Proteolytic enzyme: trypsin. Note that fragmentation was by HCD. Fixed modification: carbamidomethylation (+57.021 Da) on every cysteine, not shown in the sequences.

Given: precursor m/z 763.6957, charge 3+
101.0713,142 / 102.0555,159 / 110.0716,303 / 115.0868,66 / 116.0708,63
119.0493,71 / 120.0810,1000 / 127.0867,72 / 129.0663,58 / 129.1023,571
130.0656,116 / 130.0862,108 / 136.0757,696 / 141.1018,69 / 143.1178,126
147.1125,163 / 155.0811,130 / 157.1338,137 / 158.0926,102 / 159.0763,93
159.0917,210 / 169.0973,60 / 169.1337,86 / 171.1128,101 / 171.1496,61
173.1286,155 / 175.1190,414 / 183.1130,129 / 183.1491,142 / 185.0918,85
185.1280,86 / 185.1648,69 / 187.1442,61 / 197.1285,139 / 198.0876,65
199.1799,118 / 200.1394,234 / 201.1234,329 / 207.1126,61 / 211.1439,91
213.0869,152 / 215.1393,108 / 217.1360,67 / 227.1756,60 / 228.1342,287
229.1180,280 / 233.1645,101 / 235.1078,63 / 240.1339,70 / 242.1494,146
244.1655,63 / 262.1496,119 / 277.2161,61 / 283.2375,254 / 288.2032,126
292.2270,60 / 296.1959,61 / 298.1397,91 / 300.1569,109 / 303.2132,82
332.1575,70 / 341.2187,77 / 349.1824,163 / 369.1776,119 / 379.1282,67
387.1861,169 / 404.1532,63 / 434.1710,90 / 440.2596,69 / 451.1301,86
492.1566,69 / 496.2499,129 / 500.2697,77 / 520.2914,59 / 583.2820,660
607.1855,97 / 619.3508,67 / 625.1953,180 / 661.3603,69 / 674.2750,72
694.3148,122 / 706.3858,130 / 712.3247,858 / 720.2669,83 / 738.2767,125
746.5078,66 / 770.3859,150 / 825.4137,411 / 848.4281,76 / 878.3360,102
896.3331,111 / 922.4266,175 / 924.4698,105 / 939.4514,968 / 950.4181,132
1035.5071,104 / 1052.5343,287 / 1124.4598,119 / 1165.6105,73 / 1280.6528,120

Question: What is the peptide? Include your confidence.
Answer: SSM[+15.9949]GMDISAIDLINIESFSSR 0.85 or SSMGM[+15.9949]DISAIDLINIESFSSR 0.10

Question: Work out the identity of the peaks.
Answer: imm F (120.08) | y8 (939.45) | y6 (712.32) | y5 (583.28) | y1 (175.12) | y7 (825.41) | internal-IS (201.12) | internal-IN (228.13) | y9 (1052.53) | internal-DI (229.12) | internal-IN-CO (200.14) | b6 (625.20) | y8-NH3 (922.43) | internal-DISA (387.19) | y3 (349.18) | imm E (102.06) | internal-IS-CO (173.13) | internal-AI-CO (157.13) | y4 (496.25) | internal-IS-H2O (183.11) | b7 (738.28) | y6-H2O (694.31) | y11 (1280.65) | y2 (262.15) | b11 (1124.46) | internal-LI-CO (199.18) | internal-AID (300.16) | y9-NH3 (1035.51) | y1-NH3 (158.09) | b9-H2O (878.34) | b6-H2O (607.19) | internal-SA (159.08) | internal-AI (185.13) | internal-M[+15.9949]GMD (451.13) | b7-H2O (720.27) | internal-LIN (341.22) | y10 (1165.61) | y3-NH3 (332.16) | b5-H2O (492.16) | b4 (379.13) | internal-SF (235.11) | internal-SF-CO (207.11) | internal-LI (227.18)